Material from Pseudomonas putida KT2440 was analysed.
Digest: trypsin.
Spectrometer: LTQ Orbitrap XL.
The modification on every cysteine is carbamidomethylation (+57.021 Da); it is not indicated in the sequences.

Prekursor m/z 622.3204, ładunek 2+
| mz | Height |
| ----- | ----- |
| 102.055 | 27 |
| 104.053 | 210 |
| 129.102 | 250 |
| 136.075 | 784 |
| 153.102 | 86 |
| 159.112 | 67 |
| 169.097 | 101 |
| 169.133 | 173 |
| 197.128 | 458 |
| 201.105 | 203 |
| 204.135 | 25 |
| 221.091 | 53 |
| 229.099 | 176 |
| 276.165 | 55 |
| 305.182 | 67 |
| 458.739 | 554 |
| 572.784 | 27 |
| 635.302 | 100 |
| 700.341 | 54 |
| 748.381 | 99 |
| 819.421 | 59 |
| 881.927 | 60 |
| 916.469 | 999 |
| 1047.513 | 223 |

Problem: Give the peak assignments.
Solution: imm E at 102.055; imm M at 104.053; internal PA at 169.097; a2 at 169.133; b2 at 197.128; internal PM-CO at 201.105; internal PM at 229.099; y2 at 276.165; y8²⁺ at 458.739; y10²⁺ at 572.784; y5 at 635.302; y6 at 748.381; y7 at 819.421; y8 at 916.469; y9 at 1047.513

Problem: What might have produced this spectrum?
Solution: VPMPALTEETR
Confidence: 99%

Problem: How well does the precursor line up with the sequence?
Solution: Calculated m/z 622.3212 implies an error of -1.3 ppm.

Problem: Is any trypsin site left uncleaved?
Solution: No.

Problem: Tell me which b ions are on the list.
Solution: b2.